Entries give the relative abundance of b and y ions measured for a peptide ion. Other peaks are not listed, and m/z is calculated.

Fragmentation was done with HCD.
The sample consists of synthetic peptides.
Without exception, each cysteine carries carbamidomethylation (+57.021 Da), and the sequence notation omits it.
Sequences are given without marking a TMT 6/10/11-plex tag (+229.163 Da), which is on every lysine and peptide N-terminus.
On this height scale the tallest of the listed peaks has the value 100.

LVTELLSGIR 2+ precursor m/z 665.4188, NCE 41
  175.119/69% "y1"
  288.203/7% "y2"
  343.254/81% "b1"
  345.224/11% "y3"
  432.257/13% "y4"
  442.323/38% "b2"
  543.370/18% "b3"
  545.341/9% "y5"
  658.425/42% "y6"
  672.413/100% "b4"
  785.497/77% "b5"
  787.467/14% "y7"
  888.515/40% "y8"
  898.581/25% "b6"
  985.613/9% "b7"
  987.583/60% "y9"
  1042.635/14% "b8"
  1155.719/13% "b9"

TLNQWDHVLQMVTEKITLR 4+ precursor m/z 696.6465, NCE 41
  175.119/53% "y1"
  288.203/8% "y2"
  331.218/28% "b1"
  389.251/8% "y3"
  430.300/9% "y5(2+)"
  444.302/24% "b2"
  502.335/4% "y4"
  545.345/7% "y7(2+)"
  558.345/43% "b3"
  562.788/34% "b7(2+)"
  594.879/9% "y8(2+)"
  612.322/7% "b8(2+)"
  660.400/19% "y9(2+)"
  668.864/4% "b9(2+)"
  686.403/55% "b4"
  724.429/18% "y10(2+)"
  780.971/32% "y11(2+)"
  818.456/7% "y18(3+)"
  830.505/8% "y12(2+)"
  859.593/7% "y5"
  872.483/14% "b5"
  987.510/100% "b6"
  1089.683/16% "y7"
  1188.751/11% "y8"
  1319.792/15% "y9"
  1447.850/7% "y10"
  1560.934/7% "y11"

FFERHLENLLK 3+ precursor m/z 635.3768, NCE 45
  376.276/100% "y1"
  377.239/51% "b1"
  405.229/18% "b4(2+)"
  473.758/5% "b5(2+)"
  489.360/63% "y2"
  524.307/38% "b2"
  530.300/5% "b6(2+)"
  594.822/20% "b7(2+)"
  602.444/22% "y3"
  651.843/39% "b8(2+)"
  653.350/58% "b3"
  708.385/8% "b9(2+)"
  716.487/18% "y4"
  809.451/12% "b4"
  845.529/19% "y5"
  946.510/4% "b5"
  958.613/11% "y6"
  1095.672/10% "y7"
  1188.636/4% "b7"
  1302.679/8% "b8"